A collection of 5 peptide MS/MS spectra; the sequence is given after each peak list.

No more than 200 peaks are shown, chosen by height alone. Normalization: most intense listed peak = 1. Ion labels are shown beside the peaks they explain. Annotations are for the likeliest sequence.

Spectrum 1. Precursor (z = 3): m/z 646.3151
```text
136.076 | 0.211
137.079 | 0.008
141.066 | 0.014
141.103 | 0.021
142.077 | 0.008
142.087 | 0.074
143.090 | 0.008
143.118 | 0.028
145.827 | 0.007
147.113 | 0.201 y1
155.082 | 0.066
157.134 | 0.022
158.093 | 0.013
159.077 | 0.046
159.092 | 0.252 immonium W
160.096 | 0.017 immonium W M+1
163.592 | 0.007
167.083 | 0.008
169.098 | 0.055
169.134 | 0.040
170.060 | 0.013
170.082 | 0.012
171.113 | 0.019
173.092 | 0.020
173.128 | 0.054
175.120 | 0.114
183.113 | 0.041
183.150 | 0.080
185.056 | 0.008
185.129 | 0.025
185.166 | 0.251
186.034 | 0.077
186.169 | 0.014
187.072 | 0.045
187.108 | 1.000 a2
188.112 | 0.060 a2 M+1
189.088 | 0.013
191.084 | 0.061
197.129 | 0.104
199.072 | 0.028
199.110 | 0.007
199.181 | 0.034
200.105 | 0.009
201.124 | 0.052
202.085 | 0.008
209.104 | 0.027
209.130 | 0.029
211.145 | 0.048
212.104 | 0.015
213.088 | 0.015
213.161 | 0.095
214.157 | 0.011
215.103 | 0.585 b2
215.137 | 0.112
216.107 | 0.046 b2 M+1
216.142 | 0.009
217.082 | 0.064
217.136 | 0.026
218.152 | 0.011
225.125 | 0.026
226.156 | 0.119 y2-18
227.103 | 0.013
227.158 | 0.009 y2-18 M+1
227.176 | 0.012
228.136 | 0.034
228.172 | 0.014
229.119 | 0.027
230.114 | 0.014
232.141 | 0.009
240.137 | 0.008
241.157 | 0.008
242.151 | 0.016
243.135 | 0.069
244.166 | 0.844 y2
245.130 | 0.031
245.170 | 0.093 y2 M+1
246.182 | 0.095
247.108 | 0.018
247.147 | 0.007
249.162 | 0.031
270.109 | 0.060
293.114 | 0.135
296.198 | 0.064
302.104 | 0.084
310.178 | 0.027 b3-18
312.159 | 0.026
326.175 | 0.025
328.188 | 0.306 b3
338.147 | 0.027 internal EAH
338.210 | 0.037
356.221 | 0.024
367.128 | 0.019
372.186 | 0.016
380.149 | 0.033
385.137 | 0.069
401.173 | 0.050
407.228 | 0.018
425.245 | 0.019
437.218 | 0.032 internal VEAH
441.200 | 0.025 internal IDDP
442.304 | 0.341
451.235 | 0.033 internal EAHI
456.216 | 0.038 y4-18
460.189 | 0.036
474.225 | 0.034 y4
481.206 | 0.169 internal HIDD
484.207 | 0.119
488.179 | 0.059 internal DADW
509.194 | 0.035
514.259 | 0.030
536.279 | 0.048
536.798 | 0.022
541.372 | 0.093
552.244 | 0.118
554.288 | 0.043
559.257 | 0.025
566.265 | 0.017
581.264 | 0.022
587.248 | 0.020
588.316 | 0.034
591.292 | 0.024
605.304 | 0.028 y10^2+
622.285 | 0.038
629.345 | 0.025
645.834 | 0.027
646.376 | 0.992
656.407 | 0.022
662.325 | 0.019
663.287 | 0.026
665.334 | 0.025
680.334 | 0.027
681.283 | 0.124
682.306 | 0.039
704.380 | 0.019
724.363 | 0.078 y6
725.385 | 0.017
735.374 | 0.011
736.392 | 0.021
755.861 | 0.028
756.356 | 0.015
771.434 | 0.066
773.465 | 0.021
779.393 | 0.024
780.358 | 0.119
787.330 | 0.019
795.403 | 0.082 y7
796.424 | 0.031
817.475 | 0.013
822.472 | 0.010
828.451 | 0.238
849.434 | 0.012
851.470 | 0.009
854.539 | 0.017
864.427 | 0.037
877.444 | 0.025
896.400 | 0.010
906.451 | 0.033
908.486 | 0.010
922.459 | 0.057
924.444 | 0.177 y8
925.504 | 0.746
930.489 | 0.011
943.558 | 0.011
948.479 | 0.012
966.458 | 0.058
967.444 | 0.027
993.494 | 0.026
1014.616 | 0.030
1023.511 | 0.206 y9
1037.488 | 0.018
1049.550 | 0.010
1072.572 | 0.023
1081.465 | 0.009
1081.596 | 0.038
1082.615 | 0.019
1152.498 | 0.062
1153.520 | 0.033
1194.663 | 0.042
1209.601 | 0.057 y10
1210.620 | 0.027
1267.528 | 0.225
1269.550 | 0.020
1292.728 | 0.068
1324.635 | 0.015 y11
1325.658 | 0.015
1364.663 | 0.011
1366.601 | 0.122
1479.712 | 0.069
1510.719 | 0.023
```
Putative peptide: DVLVDADWVEAHIDDPK
Conf.: confident
Mods: none
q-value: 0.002
Protein's organism: Streptomyces rimosus
Precursor neutral mass: 1935.923 Da

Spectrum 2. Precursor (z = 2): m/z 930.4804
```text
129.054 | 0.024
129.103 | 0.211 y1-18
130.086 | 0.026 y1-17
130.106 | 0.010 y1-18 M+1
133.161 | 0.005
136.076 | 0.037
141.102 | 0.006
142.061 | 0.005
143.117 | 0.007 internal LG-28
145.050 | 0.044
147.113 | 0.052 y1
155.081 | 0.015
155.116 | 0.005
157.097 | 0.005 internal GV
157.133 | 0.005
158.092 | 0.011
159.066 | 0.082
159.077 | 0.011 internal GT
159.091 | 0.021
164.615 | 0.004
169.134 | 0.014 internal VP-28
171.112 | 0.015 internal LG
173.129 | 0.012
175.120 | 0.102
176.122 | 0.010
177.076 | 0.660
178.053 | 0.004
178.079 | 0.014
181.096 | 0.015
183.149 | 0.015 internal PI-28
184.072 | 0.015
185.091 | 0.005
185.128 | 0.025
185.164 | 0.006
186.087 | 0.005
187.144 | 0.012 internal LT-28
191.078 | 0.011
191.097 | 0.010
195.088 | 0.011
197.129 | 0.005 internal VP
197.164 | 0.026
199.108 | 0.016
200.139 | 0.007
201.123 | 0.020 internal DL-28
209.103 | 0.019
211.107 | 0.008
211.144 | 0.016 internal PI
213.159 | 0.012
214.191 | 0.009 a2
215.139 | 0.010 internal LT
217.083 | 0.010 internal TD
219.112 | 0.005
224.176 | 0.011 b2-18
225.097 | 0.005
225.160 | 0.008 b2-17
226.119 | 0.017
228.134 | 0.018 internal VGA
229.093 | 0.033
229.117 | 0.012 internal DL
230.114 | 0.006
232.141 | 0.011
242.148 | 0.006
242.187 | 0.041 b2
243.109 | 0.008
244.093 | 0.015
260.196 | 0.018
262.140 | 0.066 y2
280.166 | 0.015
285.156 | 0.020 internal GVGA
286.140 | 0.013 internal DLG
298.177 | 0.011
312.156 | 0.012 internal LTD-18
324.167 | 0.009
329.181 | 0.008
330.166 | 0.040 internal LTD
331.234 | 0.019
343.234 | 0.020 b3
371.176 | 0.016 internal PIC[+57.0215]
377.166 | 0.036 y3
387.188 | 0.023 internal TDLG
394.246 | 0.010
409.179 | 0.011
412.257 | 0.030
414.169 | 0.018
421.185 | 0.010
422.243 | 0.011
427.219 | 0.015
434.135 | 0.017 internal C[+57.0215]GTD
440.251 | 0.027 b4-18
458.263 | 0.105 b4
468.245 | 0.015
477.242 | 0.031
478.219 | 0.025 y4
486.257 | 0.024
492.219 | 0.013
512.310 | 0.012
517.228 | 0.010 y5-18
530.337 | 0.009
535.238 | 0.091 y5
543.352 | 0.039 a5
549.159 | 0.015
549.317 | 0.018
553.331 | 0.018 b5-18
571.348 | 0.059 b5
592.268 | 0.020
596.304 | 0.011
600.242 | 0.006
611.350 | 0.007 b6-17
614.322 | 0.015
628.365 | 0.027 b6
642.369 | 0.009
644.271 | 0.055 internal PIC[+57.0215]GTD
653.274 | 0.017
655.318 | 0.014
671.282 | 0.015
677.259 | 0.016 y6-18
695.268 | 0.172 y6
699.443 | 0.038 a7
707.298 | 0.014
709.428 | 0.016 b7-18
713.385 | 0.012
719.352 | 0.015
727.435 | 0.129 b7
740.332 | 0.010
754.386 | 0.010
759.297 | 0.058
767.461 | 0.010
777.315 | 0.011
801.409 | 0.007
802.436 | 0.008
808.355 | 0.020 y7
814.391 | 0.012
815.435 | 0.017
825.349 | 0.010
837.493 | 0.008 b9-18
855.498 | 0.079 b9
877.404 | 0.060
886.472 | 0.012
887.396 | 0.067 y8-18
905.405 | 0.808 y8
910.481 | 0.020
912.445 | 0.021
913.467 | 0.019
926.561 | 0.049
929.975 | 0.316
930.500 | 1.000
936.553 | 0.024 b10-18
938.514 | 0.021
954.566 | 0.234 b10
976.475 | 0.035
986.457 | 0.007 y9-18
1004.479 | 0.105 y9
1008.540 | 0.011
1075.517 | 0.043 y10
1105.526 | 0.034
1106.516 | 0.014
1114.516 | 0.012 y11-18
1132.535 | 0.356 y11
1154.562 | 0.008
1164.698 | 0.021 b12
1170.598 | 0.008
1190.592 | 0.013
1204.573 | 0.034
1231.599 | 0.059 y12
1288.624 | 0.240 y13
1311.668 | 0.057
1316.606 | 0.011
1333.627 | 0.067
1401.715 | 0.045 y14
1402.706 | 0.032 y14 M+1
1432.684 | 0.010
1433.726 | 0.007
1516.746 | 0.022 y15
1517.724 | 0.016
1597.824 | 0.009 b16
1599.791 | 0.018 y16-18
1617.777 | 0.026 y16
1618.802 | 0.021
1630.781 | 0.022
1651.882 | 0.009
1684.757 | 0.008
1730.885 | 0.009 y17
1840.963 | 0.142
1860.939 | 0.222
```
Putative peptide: KLTDLGVGAVPIC[+57.0215]GTDDK as its M+1 isotope
Conf.: confident
Mods: carbamidomethylation on C13
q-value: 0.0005
Protein's organism: Streptomyces rimosus
Precursor neutral mass: 1858.946 Da (M+1 peak)

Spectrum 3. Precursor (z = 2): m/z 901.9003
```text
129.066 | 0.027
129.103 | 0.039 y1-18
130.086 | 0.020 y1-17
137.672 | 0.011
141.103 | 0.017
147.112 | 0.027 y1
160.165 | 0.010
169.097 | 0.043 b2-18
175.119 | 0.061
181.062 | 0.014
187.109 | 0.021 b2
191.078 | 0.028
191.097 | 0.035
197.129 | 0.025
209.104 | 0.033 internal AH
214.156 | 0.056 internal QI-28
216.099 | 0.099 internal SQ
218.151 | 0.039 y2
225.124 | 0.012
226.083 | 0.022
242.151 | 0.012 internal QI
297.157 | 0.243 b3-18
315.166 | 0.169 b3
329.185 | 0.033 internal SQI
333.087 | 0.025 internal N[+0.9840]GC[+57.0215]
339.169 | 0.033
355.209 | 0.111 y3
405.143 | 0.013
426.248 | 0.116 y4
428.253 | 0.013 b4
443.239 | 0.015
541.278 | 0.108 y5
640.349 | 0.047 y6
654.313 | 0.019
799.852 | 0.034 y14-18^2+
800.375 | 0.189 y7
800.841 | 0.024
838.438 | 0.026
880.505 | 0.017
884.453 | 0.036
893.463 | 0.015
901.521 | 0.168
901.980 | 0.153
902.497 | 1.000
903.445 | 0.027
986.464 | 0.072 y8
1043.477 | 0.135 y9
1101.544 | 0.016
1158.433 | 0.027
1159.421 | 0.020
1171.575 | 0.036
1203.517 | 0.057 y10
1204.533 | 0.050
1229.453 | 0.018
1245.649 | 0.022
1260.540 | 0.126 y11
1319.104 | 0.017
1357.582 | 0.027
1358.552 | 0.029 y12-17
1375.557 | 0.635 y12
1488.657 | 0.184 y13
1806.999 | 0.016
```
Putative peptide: VSQIN[+0.9840]GC[+57.0215]GWC[+57.0215]VDAHAK
Conf.: fairly confident
Mods: deamidation on N5, carbamidomethylation on C7 and carbamidomethylation on C10
Protein's organism: Streptomyces rimosus
Precursor neutral mass: 1801.786 Da

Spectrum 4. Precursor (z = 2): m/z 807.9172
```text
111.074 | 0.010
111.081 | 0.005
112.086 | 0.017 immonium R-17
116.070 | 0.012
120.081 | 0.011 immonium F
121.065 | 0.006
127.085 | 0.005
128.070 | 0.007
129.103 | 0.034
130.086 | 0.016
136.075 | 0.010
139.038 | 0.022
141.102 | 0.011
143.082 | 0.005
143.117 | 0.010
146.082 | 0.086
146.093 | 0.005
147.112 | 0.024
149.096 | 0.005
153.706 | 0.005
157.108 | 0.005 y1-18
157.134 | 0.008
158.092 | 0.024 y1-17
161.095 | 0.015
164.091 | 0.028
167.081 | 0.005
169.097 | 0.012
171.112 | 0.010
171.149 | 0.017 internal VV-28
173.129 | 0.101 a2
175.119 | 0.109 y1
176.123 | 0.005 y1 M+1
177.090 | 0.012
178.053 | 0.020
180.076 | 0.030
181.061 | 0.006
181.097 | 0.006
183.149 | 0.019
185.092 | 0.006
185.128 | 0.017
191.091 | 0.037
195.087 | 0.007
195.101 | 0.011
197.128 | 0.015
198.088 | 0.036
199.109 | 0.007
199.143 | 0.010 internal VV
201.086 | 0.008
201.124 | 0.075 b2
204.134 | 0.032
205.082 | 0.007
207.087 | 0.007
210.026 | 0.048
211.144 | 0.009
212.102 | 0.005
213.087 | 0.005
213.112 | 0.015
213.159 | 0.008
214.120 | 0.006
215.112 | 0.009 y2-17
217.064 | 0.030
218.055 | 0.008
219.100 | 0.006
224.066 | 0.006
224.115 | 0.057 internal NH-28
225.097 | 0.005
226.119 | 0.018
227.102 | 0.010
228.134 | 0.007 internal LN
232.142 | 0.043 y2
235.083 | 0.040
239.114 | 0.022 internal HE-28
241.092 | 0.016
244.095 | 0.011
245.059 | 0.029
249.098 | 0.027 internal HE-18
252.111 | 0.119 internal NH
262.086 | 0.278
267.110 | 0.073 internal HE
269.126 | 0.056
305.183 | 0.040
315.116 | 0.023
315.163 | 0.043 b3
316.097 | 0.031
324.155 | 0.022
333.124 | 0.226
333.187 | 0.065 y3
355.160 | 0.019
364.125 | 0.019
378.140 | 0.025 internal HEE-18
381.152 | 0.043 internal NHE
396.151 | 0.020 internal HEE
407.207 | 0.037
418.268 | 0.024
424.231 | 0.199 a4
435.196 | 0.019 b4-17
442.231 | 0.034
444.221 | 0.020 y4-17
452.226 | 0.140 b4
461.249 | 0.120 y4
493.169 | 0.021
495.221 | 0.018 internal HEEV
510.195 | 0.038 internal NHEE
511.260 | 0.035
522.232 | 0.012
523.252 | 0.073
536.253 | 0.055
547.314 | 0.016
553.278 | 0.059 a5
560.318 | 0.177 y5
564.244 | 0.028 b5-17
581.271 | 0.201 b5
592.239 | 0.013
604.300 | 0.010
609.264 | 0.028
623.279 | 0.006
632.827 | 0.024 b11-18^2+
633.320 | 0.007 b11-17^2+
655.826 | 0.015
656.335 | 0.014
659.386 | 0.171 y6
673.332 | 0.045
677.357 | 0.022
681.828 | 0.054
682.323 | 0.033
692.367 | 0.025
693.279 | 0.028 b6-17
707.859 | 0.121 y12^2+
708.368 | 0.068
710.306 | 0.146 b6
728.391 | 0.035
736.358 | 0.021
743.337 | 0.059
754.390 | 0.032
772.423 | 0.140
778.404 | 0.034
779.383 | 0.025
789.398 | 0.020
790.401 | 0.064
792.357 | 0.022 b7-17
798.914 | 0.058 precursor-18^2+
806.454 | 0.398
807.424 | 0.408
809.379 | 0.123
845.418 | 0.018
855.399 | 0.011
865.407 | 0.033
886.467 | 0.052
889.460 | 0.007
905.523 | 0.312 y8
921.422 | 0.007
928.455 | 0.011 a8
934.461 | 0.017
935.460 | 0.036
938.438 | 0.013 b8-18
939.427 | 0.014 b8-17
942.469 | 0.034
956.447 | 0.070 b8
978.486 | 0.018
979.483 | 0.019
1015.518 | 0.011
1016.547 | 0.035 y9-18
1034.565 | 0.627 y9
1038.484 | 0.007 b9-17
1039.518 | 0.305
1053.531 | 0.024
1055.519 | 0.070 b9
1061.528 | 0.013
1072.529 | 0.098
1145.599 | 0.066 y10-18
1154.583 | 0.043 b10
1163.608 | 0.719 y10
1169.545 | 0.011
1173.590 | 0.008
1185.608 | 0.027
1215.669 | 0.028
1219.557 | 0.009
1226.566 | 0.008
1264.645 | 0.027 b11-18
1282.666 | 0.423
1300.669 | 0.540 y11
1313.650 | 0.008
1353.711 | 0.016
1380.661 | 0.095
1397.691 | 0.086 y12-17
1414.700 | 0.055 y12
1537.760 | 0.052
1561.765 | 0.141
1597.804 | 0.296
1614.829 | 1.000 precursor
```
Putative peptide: SLNHEEVFVVQTGR
Conf.: confident
Mods: none
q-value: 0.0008
Protein's organism: Streptomyces rimosus
Precursor neutral mass: 1613.820 Da

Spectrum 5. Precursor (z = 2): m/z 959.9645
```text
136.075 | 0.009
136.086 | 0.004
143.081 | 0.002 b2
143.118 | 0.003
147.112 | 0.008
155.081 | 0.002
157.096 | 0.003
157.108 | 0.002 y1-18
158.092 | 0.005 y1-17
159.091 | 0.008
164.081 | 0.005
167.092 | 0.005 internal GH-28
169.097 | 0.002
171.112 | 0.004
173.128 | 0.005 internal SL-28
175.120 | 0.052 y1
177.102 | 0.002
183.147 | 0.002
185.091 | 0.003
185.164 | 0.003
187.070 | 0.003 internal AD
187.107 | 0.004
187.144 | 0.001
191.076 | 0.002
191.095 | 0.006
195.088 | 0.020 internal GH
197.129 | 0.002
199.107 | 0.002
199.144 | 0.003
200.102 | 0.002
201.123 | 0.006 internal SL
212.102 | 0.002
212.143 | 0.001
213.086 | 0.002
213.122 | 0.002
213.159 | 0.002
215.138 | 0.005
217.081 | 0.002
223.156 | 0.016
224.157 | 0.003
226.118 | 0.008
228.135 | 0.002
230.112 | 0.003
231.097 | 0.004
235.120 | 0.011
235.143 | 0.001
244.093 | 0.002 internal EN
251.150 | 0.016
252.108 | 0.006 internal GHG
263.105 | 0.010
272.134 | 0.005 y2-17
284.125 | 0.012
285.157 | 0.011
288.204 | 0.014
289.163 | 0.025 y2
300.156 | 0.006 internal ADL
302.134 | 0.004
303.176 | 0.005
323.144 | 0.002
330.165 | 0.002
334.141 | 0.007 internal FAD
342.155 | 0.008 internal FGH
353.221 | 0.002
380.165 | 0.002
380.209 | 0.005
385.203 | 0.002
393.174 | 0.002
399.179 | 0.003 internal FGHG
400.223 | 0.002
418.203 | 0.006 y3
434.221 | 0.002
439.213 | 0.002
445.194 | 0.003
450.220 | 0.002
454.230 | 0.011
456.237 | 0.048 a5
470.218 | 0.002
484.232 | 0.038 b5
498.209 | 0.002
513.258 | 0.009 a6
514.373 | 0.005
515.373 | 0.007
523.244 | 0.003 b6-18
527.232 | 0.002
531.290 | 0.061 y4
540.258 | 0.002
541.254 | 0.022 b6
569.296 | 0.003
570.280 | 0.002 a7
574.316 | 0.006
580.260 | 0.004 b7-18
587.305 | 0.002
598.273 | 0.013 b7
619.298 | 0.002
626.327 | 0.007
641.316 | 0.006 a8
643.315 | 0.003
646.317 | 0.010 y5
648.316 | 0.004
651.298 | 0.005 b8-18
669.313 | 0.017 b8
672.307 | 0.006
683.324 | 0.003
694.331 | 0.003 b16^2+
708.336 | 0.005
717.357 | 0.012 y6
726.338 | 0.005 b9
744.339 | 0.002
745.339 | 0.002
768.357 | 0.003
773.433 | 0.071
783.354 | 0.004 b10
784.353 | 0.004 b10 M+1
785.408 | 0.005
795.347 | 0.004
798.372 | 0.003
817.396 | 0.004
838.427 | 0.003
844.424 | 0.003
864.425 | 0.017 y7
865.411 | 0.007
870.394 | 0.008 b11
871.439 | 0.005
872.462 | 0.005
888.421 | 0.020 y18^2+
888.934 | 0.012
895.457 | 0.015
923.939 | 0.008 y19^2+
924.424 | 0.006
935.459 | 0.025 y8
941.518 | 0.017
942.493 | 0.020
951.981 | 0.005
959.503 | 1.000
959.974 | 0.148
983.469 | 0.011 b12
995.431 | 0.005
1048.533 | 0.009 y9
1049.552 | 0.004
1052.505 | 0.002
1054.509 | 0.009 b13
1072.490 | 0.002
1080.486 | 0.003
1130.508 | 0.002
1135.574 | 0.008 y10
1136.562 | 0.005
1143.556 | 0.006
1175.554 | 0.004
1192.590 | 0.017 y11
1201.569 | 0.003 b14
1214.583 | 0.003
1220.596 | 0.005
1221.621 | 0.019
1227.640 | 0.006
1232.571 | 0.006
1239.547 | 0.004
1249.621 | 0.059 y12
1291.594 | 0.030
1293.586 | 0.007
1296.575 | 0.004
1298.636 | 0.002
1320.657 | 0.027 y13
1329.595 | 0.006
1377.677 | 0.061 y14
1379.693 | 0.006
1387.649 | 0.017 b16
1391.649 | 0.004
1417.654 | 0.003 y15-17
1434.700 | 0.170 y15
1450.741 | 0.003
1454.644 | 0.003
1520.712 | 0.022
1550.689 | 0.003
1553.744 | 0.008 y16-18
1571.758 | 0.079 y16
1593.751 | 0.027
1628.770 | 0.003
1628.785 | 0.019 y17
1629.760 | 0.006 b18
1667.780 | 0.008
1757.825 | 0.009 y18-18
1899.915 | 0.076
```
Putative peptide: AAFGHGGAGGSLAFADLENR as its M+1 isotope
Conf.: confident
Mods: none
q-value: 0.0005
Protein's organism: Streptomyces rimosus
Precursor neutral mass: 1917.914 Da (M+1 peak)

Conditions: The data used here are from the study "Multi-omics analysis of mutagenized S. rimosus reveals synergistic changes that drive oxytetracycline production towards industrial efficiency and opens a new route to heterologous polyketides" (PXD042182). Source species: Streptomyces rimosus subsp. rimosus. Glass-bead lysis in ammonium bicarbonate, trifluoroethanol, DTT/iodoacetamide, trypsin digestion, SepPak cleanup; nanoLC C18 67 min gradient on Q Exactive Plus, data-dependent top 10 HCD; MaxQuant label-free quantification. Proteins were proteolysed with trypsin. The peak lists were processed by MaxQuant, which moves fragments of known charge to their 1+ m/z.